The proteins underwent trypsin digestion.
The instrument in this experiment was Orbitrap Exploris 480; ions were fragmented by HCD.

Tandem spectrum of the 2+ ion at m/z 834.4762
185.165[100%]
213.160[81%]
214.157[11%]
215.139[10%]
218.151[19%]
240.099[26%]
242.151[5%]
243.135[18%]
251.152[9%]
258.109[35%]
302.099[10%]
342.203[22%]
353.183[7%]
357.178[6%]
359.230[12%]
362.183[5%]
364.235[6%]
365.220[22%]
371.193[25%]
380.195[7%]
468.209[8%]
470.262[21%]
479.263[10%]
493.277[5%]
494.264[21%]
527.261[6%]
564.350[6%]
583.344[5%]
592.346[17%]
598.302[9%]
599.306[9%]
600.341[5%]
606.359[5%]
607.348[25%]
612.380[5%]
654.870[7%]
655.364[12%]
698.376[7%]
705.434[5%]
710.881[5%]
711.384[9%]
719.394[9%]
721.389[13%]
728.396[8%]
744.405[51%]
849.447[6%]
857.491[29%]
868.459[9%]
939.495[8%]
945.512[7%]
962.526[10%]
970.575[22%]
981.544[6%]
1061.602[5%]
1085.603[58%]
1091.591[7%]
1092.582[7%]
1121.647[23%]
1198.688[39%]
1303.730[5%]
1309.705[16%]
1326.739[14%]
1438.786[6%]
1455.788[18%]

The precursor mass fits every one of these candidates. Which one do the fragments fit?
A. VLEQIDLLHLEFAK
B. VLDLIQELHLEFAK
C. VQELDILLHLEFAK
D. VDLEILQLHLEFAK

A
Number of matched b and y ions: 19 for A, 11 for B, 13 for C and 10 for D.

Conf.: 99%
Peak identities:
185.165  a2+
213.160  b2+
214.157  internal QI-CO
215.139  internal LE-CO
218.151  y2+
240.099  internal EQ-H2O
242.151  internal QI
243.135  internal LE
251.152  internal LH
258.109  internal EQ
342.203  b3+
353.183  internal LEQ-H2O
357.178  internal QID
362.183  internal HLE-H2O
364.235  internal LLH
365.220  y3+
371.193  internal LEQ
380.195  internal HLE
470.262  b4+
479.263  internal DLLH
493.277  internal LHLE
494.264  y4+
527.261  internal HLEF
583.344  b5+
607.348  y5+
654.870  y11-H2O++
655.364  y11-NH3++
698.376  b6+
719.394  y12-H2O++
728.396  y12++
744.405  y6+
857.491  y7+
970.575  y8+
1061.602  b9+
1085.603  y9+
1198.688  y10+
1303.730  b11+
1326.739  y11+
1455.788  y12+